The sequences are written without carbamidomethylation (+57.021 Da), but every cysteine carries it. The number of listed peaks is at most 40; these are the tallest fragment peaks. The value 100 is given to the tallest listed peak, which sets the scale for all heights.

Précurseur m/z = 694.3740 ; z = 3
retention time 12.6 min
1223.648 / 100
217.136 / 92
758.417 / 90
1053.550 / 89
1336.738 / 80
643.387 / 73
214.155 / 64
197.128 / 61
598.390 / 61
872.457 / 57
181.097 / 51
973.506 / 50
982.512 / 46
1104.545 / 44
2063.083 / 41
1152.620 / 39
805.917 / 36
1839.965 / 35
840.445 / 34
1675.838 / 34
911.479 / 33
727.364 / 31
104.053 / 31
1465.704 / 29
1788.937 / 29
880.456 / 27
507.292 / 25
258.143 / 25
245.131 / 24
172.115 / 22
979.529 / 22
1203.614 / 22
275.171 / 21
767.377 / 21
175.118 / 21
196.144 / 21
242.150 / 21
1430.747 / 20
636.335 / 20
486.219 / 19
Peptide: QLSDTSIIAVASHCPLLQK
Match probability: 99%
PTMs: only the fixed ones | Molecular formula: C90H153N25O29S | Mass error: +0.7 ppm | Intensity explained: 52% | Bond coverage: 9 of 18 | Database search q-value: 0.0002 | Precursor neutral mass: 2080.100 Da
Fragment assignments: 1223.648 y11; 758.417 y6; 1053.550 y9; 1336.738 y12; 214.155 a2; 598.390 y5; 982.512 y8; 1152.620 y10; 1839.965 y17; 840.445 b8-H2O; 1675.838 b16-H2O; 911.479 b9-H2O; 727.364 b7-H2O; 1465.704 b14-H2O; 1788.937 b17-H2O; 258.143 y2-NH3; 275.171 y2; 242.150 b2

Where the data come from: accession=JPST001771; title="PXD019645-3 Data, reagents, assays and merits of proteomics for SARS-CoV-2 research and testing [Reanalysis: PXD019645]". Recorded for this sample: material: cells. Peptides were generated by digestion with trypsin. Measured on Orbitrap Fusion Lumos.